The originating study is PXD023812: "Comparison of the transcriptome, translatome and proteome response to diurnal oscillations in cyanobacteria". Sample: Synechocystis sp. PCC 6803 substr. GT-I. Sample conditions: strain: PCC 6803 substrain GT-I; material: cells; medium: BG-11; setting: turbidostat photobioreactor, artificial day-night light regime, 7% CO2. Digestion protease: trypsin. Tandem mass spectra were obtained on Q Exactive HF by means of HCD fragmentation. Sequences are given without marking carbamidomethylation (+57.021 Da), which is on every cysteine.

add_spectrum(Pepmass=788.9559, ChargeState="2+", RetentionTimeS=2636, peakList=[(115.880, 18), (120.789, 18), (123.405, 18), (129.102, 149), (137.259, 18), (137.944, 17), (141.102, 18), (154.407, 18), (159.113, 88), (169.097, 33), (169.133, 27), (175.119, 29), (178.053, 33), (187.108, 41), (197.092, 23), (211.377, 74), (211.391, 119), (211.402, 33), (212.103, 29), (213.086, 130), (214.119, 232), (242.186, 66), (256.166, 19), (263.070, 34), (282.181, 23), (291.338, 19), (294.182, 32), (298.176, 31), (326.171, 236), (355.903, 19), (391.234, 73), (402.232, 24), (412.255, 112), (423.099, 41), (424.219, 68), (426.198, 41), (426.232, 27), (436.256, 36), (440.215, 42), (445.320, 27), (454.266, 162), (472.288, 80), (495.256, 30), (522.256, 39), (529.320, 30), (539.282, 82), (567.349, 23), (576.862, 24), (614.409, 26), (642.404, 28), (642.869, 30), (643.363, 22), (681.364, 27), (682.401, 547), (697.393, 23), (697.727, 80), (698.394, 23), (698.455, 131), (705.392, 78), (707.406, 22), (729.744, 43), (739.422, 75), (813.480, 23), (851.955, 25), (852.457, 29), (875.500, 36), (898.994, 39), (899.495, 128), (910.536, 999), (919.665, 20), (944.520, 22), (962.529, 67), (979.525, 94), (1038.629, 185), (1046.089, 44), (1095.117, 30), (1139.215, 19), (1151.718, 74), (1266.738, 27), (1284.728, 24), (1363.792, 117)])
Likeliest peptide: VNPDLKPDLLPLSR
Match confidence: 99%
Precursor mass error: -0.8 ppm
Explained intensity: 59%
Cleavages seen: 10 of 13
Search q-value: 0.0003
Protein: Slr0244 protein (slr0244, P72700)
Location: 177-190
Taxon: Synechocystis sp.
Precursor neutral mass: 1575.897 Da
Matched peaks: 910.536 [y8], 682.401 [y12(2+)], 326.171 [int PDL], 214.119 [b2], 1038.629 [y9], 454.266 [int PDLK], 698.455 [y6], 213.086 [int PD], 1363.792 [y12], 539.282 [b5], 472.288 [y4], 739.422 [y13(2+)], 1151.718 [y10], 242.186 [int LK], 440.215 [int NPDL], 426.198 [b4], 522.256 [b5-NH3], 298.176 [int PLS], 212.103 [int NP], 175.119 [y1], 1266.738 [y11], 197.092 [b2-NH3], 813.480 [y7]